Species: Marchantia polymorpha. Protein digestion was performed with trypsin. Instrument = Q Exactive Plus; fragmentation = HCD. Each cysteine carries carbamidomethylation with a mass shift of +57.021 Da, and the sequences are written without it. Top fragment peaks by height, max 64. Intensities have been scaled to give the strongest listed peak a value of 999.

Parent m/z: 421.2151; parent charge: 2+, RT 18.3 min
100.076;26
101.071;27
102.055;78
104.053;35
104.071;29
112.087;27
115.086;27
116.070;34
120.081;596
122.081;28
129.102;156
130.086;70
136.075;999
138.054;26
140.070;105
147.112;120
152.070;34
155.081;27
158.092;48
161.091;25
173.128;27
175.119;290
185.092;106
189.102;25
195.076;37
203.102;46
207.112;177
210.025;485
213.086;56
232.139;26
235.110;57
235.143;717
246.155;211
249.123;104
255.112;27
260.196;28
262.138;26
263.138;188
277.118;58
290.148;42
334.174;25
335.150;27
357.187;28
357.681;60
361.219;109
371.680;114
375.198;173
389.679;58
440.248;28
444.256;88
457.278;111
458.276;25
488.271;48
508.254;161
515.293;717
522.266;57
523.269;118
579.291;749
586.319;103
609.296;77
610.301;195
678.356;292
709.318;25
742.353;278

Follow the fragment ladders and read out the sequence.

Neutral precursor mass: 840.416 Da, from m/z 421.2151 at charge 2+.

y series from the C-terminal end, starting value H2O + H+ (19.018):
y1 175.119: +156.101 = R
y3 361.219: +186.100 = a gap that may be S + V (this step gives no order)
y4 508.254: +147.035 = M(+15.99)
y5 579.291: +71.037 = A
y6 742.353: +163.062 = Y
From the last y ion to the intact peptide (MH+): 99.07 = V

The b series is read from the N-terminus and starts from a proton (1.007):
b2 263.138: +262.131 = a gap that may be V + Y (this step gives no order)
b3 334.174: +71.036 = A

Reading, N- to C-terminus: VYAM(+15.99){186.100}R (unresolved stretches are given as masses).

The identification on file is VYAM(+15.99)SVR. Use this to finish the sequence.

- SV: calculated 186.100, observed 186.100
Its calculated mass is 840.416 Da, and the precursor gives 840.416.

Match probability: 0.99
Peak identities: imm. Y 136.075, y5 579.291, a2 235.143, y5-64 515.293, y6-64 678.356, y1 175.119, y6 742.353, b2 263.138, int(YA-28) 207.112, y4 508.254, y6^2+ 371.680, y3 361.219, y4-64 444.256, int(YA) 235.110, y1-17 158.092, y5^2+ 290.148, imm. M 104.053, imm. R-17 112.087, b3 334.174